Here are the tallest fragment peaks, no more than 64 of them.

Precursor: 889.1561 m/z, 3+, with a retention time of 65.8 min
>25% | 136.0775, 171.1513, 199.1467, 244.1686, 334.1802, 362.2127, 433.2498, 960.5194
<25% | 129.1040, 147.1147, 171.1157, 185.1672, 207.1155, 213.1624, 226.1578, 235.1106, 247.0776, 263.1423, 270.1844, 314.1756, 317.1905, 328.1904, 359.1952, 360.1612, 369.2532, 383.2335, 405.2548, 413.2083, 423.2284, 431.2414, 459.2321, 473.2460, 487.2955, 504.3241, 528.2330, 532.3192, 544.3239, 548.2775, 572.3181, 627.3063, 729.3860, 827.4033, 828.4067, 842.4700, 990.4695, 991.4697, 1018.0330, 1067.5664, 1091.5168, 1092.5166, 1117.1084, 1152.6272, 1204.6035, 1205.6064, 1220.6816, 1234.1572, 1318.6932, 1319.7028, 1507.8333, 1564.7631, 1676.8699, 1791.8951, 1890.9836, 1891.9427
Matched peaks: 147.1147 y1 +K; 244.1686 y2 +P; 359.1952 y3 +D; 729.3860 y6 +QEI; 842.4700 y7 +I; 1220.6816 y10 +QHI; 1507.8333 y13 +STV; 960.5194 y17(2+); 1018.0330 y18(2+) +D; 1067.5664 y19(2+) +V; 1117.1084 y20(2+) +V; 1152.6272 y21(2+) +A; 1234.1572 y22(2+) +Y; 199.1467 b2 +VV; 362.2127 b3 +Y; 433.2498 b4 +A; 532.3192 b5 +V; 129.1040 y1-H2O; 226.1578 y2-H2O; 171.1513 a2; 405.2548 a4; 504.3241 a5; 171.1157 int. AV; 207.1155 int. YA-CO; 235.1106 int. YA; 263.1423 int. VY; 270.1844 int. AVV; 314.1756 int. VVD; 334.1802 int. VYA; 413.2083 int. PSEV; 136.0775 Imm-Y
Putative peptide: VVYAVVDPSEVSTVQHIIQEIDPK
Match confidence: 0.99
Runners-up: none close
Theoretical neutral mass: 2664.4010 Da; Precursor error: +17.0 ppm; Share of listed intensity explained: 69%; Bond coverage: 13 of 23; Order taken from the database: P8-V11, S12-V14, Q15-I17, Q19-I21
Looks chimeric with: LVDMLITYGFAEFEK (2+, m/z 888.46): 213.1624 b2; 328.1904 b3; 423.2284 y3; 459.2321 b4; 572.3181 b5; 827.4033 y7; 990.4695 y8; 1091.5168 y9; 1204.6035 y10

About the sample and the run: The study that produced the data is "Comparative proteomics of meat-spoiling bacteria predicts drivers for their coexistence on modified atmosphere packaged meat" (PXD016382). Sample conditions: material: bacterial cells; medium: meat simulation medium; time: exponential growth phase. Proteins were cut into peptides with trypsin. MS/MS on Q Exactive HF-X, fragmentation by HCD.